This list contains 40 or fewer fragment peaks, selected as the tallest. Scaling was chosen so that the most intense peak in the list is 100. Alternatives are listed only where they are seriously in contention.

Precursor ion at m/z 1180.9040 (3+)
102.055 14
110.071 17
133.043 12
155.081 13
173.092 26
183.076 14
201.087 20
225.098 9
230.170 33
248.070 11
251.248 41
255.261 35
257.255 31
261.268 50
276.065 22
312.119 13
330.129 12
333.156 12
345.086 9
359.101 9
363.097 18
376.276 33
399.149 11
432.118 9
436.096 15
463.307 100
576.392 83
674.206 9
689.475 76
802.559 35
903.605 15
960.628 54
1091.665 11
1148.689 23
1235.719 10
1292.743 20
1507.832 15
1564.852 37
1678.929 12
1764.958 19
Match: EAESC[+57.0215]DC[+57.0215]LQGFQLTHSLGGGTGSGMGTLLISK[+229.1629]
Conf.: confident
Elemental formula: C145[13C]4H243N40[15N]O52S3
Precursor mass error: +0.1 ppm
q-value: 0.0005
Measured neutral mass: 3539.690 Da
Residues whose order the peaks leave open: E1-A2, S4-H15, S16-L17, G19-T21
Fragment annotation: a1 102.055, immonium H 110.071, immonium C(cam) 133.043, a2 173.092, b2-H2O 183.076, b2 201.087, internal HS 225.098, whole tag 230.170, internal SC[+57.0215] 248.070, internal C[+57.0215]D 276.065, b3-H2O 312.119, b3 330.129, internal QGF 333.156, internal SC[+57.0215]D-H2O 345.086, internal SC[+57.0215]D 363.097, y1 376.276, b4-H2O 399.149, internal C[+57.0215]DC[+57.0215] 436.096, y2 463.307, y3 576.392, b6-H2O 674.206, y4 689.475, y5 802.559, y6 903.605, y7 960.628, y8 1091.665, y9 1148.689, y10 1235.719, y11 1292.743, y14 1507.832, y15 1564.852, y17 1764.958

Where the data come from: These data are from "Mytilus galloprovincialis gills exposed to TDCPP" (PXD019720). Sample: Mytilus galloprovincialis. Sample details: run type: fraction series; material: gills; mixed conditions: control, solvent control (acetone) and TDCPP 10 µg/L at 7 and 28 days; extract: high pH reversed-phase peptide fraction; fraction: fraction 7. The sample was digested using trypsin. Tandem mass spectra were obtained on LTQ Orbitrap Elite.